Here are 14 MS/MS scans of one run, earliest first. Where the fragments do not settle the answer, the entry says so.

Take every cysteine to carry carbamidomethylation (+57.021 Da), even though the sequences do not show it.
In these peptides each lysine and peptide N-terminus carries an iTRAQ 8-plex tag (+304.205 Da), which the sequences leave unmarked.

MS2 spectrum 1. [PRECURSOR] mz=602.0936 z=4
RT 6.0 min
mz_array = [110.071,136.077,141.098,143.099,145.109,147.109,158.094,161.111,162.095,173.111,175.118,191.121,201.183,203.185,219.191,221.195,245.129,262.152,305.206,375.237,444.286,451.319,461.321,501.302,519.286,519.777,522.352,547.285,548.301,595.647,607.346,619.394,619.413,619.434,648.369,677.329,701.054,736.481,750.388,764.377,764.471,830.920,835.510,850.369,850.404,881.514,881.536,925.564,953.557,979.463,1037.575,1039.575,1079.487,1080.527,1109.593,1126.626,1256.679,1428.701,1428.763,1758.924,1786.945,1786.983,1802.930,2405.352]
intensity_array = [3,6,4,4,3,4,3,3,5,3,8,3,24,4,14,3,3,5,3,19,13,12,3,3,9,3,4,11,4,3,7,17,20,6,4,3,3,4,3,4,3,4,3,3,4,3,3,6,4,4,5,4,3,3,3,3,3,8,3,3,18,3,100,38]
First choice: RGFVASN[Deamidated]SKDDPAK
Reliability: 98%
Close rivals: none found
Modified residues: deamidation on N7
Error: -1.1 ppm
Backbone bonds with an ion: 7 of 13
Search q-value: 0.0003
Identified fragments: {"parent": 2405.352, "y3": 619.413, "b11": 1786.945, "y1": 451.319, "b7++": 519.286, "b7": 1037.575, "a4": 736.481, "y2": 522.352, "b3-NH3": 648.369, "b1": 461.321, "b4": 764.471, "b2-NH3": 501.302, "b5": 835.510}

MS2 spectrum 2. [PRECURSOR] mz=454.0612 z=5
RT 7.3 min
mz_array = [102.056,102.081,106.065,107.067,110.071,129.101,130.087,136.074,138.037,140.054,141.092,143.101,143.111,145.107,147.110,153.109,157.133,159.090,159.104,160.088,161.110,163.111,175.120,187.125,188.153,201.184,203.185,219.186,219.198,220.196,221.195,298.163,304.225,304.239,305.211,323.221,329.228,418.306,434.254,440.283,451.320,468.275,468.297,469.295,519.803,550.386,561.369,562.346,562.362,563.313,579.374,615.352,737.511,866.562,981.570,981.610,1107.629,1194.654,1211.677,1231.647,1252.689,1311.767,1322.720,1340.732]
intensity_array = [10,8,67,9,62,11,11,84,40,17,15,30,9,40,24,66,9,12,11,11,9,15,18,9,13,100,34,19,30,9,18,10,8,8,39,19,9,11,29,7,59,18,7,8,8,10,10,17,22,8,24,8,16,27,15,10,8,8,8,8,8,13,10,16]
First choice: EKN[Deamidated]GSSQYAIQK
Reliability: 98%
Close rivals: none found
Modified residues: deamidation on N3
Error: -1.6 ppm
Backbone bonds with an ion: 8 of 11
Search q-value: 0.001
Identified fragments: {"imm. Y": 136.074, "y1": 451.320, "cleaved tag": 305.211, "b1": 434.254, "b2": 866.562, "y2": 579.374, "y2-NH3": 562.346, "b7": 1340.732, "b3": 981.570, "y2-H2O": 561.369, "imm. E": 102.056, "b7-H2O": 1322.720, "y8-NH3": 1211.677, "b5++": 563.313, "b4++": 519.803, "b6-H2O": 1194.654, "b5-H2O": 1107.629}

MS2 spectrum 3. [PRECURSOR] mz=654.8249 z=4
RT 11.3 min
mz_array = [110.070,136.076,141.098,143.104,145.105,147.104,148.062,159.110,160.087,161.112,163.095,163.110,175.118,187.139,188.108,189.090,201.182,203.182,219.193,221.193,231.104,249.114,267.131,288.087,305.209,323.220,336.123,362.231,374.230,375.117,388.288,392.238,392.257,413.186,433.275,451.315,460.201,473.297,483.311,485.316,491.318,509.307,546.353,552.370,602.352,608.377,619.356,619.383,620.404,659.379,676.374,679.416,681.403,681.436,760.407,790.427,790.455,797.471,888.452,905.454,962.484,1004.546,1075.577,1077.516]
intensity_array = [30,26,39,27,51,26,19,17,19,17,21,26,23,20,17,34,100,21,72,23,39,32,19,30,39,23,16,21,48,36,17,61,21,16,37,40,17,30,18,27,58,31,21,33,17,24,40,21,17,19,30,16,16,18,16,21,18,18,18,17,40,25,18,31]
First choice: SVQGNN[Deamidated]GISN[Deamidated]GDLEEDKTE
Reliability: 90%
Close rivals: SVQGNN[Deamidated]GISNGDLEEDKTE isolated at M+1, 5%
The extra dalton could be deamidation or an isotope peak.
Modified residues: deamidation on N6 and deamidation on N10
Error: +1.7 ppm
Backbone bonds with an ion: 9 of 18
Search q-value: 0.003
Identified fragments, taking the likeliest candidate: {"b1": 392.238, "b2": 491.318, "b7": 962.484, "b2-H2O": 473.297, "b3": 619.383, "b5": 790.427, "b4-NH3": 659.379, "y1": 148.062, "b8": 1075.577, "b6-NH3": 888.452, "b3-NH3": 602.352, "b6": 905.454, "y3": 681.403}

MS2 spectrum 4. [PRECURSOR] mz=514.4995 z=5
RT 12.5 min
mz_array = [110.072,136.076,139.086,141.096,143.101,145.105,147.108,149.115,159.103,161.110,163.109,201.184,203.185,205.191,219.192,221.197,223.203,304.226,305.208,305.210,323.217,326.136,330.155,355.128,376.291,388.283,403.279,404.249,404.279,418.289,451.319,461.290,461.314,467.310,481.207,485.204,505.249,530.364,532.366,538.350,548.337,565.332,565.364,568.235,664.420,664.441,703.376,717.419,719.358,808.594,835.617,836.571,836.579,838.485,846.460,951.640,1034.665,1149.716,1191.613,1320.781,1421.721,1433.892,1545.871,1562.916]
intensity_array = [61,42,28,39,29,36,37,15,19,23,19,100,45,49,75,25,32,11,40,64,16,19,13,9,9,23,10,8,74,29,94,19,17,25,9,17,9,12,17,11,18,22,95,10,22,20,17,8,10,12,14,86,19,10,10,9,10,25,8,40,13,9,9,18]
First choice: VKPTN[Deamidated]GNLEENVVNK
Reliability: 85%
Close rivals: VKPTNGN[Deamidated]LEENVVNK, 10%
These differ only in where the modification sits.
Modified residues: deamidation on N5
Error: -2.9 ppm
Backbone bonds with an ion: 11 of 14
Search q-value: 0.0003
Identified fragments, taking the likeliest candidate: {"y2": 565.364, "y1": 451.319, "b1": 404.279, "cleaved tag": 305.210, "b7": 1320.781, "b5": 1149.716, "y3": 664.420, "b2": 836.579, "y2-NH3": 548.337, "b9": 1562.916, "a2": 808.594, "b10++": 846.460, "b4": 1034.665, "b9-NH3": 1545.871, "a1": 376.291, "b8++": 717.419}

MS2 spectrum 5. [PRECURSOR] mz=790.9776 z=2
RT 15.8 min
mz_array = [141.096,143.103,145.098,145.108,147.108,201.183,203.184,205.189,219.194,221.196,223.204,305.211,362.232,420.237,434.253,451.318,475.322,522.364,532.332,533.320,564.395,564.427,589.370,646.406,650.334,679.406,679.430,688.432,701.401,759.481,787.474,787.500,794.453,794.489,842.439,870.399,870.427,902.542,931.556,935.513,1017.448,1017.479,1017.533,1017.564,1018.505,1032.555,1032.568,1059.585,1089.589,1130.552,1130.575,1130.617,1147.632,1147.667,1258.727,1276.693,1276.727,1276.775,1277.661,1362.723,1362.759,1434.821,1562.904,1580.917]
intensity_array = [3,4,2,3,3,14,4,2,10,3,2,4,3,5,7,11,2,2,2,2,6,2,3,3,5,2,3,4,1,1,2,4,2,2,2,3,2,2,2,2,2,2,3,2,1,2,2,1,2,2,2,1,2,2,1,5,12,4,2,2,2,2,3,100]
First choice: GLNVVN[Deamidated]DIK
Reliability: 99%
Close rivals: none found
Modified residues: deamidation on N6
Error: +0.7 ppm
Backbone bonds with an ion: 8 of 8
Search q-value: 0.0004
Identified fragments: {"y1": 451.318, "y2": 564.395, "b5": 787.500, "b4": 688.432, "cleaved tag": 305.211, "y3": 679.430, "b3": 589.370, "b1": 362.232, "y4": 794.453, "b2": 475.322, "b6": 902.542, "b7": 1017.564, "y7-NH3": 1089.589, "b8": 1130.617}

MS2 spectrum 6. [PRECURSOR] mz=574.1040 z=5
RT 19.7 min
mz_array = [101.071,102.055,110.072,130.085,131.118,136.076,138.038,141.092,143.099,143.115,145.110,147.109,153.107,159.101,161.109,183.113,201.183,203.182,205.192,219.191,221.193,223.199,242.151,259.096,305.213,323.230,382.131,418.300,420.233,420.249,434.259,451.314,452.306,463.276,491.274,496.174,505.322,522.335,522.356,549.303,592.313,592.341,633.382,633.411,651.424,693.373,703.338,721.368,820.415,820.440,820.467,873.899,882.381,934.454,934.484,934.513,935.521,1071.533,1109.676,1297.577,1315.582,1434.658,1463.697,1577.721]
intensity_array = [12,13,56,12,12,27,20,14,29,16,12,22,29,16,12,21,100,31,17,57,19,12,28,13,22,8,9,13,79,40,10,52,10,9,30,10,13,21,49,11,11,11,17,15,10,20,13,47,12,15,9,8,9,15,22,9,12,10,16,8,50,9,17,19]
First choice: DATEVNHEDFN[Deamidated]EGIIQVQAK
Reliability: 50%
Close rivals: DATEVNHEDFNEGIIQVQAK isolated at M+1, 35%; another sequence or form, 15%
The extra dalton could be deamidation or an isotope peak.
Identified fragments, taking the likeliest candidate: {"b1": 420.233, "imm. H": 110.072, "y1": 451.314, "b9": 1315.582, "y2": 522.356, "b4": 721.368, "b2": 491.274, "cleaved tag": 305.213, "b6": 934.484, "a4": 693.373, "b11": 1577.721, "y3-NH3": 633.382, "b5": 820.440, "y2-NH3": 505.322, "imm. E": 102.055, "imm. Q": 101.071, "b3": 592.313, "b7": 1071.533, "int NHED": 496.174, "b13++": 882.381, "int HED": 382.131, "a2": 463.276, "b9-H2O": 1297.577}

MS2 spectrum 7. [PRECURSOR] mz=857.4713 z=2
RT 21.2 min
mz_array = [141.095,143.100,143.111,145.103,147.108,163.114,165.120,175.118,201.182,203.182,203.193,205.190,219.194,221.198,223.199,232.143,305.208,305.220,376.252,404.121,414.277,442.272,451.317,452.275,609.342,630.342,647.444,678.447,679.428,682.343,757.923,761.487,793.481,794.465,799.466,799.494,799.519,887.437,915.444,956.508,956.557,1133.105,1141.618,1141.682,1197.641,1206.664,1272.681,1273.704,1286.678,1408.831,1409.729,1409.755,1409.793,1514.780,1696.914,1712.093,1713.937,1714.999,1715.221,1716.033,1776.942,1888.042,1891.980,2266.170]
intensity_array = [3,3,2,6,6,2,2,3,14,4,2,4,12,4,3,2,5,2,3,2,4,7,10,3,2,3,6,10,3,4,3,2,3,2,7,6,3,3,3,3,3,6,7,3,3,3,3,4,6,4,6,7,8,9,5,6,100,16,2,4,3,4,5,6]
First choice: HMGVAN[Deamidated]GIVNAIGR
Reliability: 55%
Close rivals: another sequence or form, 45%
Identified fragments: {"parent": 1713.937, "b1": 442.272, "y8": 799.466, "y12": 1141.618, "a1": 414.277, "y13": 1272.681, "y1": 175.118, "b3": 630.342, "y2": 232.143}

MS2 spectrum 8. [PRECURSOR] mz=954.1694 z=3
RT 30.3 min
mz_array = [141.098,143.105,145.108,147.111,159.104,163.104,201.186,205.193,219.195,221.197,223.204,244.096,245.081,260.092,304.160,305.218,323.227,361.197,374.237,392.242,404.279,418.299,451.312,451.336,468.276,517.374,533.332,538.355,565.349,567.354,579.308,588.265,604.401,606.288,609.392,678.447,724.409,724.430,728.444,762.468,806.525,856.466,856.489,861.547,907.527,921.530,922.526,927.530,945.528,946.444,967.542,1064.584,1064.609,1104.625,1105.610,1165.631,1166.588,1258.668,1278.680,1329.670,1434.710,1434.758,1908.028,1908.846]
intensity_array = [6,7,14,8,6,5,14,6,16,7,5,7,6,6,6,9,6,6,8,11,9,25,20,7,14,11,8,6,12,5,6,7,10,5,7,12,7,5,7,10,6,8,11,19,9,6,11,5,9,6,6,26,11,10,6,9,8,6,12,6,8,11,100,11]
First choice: IVSGTVDQSDGAFLDEN[Deamidated]QLNK isolated at M+1
Reliability: 50%
Close rivals: IVSGTVDQSDGAFLDENQ[Deamidated]LNK isolated at M+1, 30%; another sequence or form, 20%
Identified fragments, taking the likeliest candidate: {"b1": 418.299, "y1": 451.312, "b6": 861.547, "y8": 1278.680, "y3": 678.447, "b2": 517.374, "y5 isotope": 922.526, "b12": 1434.758, "b3": 604.401, "b5": 762.468, "b8": 1104.625, "int DGA": 244.096, "y5": 921.530}

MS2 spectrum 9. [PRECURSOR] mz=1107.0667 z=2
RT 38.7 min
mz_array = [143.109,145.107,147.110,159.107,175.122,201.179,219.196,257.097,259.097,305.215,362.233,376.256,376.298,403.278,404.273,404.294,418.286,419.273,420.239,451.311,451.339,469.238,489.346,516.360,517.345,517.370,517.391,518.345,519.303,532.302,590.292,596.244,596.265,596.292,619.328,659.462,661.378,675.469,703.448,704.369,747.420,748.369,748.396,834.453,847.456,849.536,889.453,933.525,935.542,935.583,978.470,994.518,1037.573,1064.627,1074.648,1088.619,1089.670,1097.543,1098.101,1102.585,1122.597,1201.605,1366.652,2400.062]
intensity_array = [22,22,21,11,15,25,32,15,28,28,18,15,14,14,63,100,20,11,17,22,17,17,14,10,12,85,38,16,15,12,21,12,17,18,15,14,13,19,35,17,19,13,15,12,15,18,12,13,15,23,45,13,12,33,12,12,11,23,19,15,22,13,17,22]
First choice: GGAEEVFQLGPLN[Deamidated]EYER
Reliability: 35%
Close rivals: GGAEEVFQLGPLNEYER isolated at M+1, 25%; another sequence or form, 40%
The extra dalton could be deamidation or an isotope peak.
Identified fragments, taking the likeliest candidate: {"y8": 978.470, "b1": 362.233, "y4": 596.265, "y11": 1366.652, "b4": 619.328, "b6": 847.456, "y1": 175.122, "b5": 748.369, "y10-H2O": 1201.605, "b7": 994.518}

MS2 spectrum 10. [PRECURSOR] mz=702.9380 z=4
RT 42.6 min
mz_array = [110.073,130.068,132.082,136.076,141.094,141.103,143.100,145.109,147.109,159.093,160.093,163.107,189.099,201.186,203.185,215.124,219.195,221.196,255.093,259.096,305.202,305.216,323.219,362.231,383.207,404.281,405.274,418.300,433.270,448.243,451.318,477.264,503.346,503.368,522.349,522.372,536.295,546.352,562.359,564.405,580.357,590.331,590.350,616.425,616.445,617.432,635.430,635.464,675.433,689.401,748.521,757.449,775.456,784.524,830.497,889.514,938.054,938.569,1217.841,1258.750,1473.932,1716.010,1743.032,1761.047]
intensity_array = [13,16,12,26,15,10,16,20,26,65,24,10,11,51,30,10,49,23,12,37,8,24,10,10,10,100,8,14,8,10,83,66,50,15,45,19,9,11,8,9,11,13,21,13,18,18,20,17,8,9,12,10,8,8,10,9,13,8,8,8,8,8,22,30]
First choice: VVLPAKEGAEGTIWLLAK isolated at M+1
Reliability: 99%
Close rivals: none found
Modified residues: only the fixed ones
Backbone bonds with an ion: 11 of 17
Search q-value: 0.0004
Identified fragments: {"b1": 404.281, "y1": 451.318, "imm. W": 159.093, "b2": 503.346, "y2": 522.349, "b12": 1761.047, "b12-H2O": 1743.032, "y3": 635.430, "y3-H2O": 617.432, "b3": 616.425, "y4": 748.521, "b11++": 830.497, "b9": 1473.932, "b5": 784.524}

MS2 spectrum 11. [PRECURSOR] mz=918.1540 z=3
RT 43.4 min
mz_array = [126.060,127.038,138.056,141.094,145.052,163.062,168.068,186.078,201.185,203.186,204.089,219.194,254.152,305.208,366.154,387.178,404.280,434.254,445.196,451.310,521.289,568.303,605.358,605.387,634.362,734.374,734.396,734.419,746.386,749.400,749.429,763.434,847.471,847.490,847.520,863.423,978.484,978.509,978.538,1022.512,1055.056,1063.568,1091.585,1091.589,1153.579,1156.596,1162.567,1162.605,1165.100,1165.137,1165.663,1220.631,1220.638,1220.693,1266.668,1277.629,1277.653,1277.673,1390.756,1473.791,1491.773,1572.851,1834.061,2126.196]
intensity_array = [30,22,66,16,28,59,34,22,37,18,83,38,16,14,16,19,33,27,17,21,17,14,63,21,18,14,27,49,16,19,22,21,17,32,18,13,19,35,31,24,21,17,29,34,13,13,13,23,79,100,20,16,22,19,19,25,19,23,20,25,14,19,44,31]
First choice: ESLETNLEGLTVDEALEGN[Ammonia-loss]K
Reliability: 35%
Close rivals: ESLETNLEGLTVDEAIEGN[Ammonia-loss]K, 35%; another sequence or form, 30%
These differ only by I and L, which have the same mass.
Identified fragments, taking the likeliest candidate: {"y3": 605.358, "b6": 978.509, "b7": 1091.589, "y5": 847.490, "b1": 434.254, "y4": 734.396, "b11-H2O": 1473.791, "y8": 1162.605, "y1": 451.310, "b10": 1390.756, "b12-H2O": 1572.851, "b9": 1277.653, "b3": 634.362, "int TVDE": 445.196, "b2": 521.289, "b8": 1220.631, "b11": 1491.773}

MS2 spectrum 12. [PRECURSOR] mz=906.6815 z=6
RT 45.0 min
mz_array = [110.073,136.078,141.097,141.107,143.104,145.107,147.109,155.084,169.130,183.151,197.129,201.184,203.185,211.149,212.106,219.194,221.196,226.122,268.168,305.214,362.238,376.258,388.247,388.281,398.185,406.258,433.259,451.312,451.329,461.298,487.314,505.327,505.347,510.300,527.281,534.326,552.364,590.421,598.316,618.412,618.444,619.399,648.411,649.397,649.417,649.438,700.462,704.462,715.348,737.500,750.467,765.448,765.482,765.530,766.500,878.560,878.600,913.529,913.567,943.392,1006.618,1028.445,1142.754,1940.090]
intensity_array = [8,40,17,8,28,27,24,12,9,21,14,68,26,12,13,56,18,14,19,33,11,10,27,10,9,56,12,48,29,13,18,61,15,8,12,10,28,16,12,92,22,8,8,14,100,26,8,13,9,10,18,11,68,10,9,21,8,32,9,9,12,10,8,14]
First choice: TVLFLQN[Deamidated]DGTLKPVAIELSKPNPQGDNYGPISTVYTPTK isolated at M+1
Reliability: 35%
Close rivals: TVLFLQNDGTLKPVAIELSKPN[Deamidated]PQGDNYGPISTVYTPTK isolated at M+1, 35%; another sequence or form, 30%
Identified fragments, taking the likeliest candidate: {"y3": 649.417, "b3": 618.412, "b4": 765.482, "b2": 505.327, "b1": 406.258, "y1": 451.312, "imm. Y": 136.078, "cleaved tag": 305.214, "y5": 913.529, "y2": 552.364, "b5": 878.560, "y2-NH3++": 268.168, "b2-H2O": 487.314, "y4": 750.467, "a3": 590.421, "int PV": 197.129, "int GTLK": 704.462, "b6": 1006.618, "int KPVA": 700.462}

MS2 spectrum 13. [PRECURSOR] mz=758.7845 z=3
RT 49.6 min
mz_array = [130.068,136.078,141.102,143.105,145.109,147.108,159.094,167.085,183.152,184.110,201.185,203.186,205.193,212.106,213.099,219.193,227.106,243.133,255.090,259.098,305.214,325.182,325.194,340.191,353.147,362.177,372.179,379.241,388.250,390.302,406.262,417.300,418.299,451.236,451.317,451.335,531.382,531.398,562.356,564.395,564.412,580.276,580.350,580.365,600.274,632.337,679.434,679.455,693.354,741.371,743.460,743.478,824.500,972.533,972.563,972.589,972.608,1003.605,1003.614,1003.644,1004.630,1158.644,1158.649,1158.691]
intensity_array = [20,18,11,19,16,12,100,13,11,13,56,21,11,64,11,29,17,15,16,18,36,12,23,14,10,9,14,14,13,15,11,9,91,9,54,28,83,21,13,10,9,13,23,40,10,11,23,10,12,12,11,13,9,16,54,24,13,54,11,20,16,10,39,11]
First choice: ILPN[Deamidated]GTAWIPNLVEK
Reliability: 98%
Close rivals: none found
Modified residues: deamidation on N4
Error: +3.2 ppm
Backbone bonds with an ion: 9 of 14
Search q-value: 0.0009
Identified fragments: {"imm. W": 159.094, "b1": 418.299, "b2": 531.382, "y1": 451.317, "b7": 972.563, "y6": 1003.605, "y2": 580.365, "cleaved tag": 305.214, "y3": 679.434, "a1": 390.302, "y2-H2O": 562.356, "y4-NH3++": 388.250, "b4": 743.460, "b8": 1158.644}

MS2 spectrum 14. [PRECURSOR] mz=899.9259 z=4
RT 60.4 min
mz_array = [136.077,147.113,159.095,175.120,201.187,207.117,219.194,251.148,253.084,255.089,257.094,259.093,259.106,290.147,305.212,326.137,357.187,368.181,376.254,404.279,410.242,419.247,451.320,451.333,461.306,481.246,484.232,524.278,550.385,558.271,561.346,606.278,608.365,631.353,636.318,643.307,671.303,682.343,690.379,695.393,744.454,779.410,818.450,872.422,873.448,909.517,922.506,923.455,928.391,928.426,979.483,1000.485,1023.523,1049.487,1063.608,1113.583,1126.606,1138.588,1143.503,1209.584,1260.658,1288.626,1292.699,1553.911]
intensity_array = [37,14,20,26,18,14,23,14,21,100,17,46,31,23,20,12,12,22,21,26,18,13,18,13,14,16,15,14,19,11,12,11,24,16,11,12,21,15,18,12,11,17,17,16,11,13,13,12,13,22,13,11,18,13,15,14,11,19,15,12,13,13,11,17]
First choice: AGQEQEN[Deamidated]EGGNIFSGFTSEFLAQAFQVDDR
Reliability: 15%
Close rivals: AGQEQENEGGN[Deamidated]IFSGFTSEFLAQAFQVDDR, 15%; AGQEQENEGGNIFSGFTSEFLAQAFQVDDR isolated at M+1, 10%; another sequence or form, 60%
Identified fragments, taking the likeliest candidate: {"y1": 175.120, "y2": 290.147, "b1": 376.254, "cleaved tag": 305.212, "b4": 690.379, "b5": 818.450, "y9": 1049.487}

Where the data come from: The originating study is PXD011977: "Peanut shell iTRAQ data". The sample was obtained from Arachis hypogaea. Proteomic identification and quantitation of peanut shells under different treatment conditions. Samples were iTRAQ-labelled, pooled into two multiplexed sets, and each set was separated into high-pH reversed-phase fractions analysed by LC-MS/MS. Conditions of this sample: run type: fraction series; material: shell; extract: high-pH reversed-phase peptide fraction; itraq channels: mixed treatment conditions. The digestion used trypsin. Instrument | TripleTOF 5600.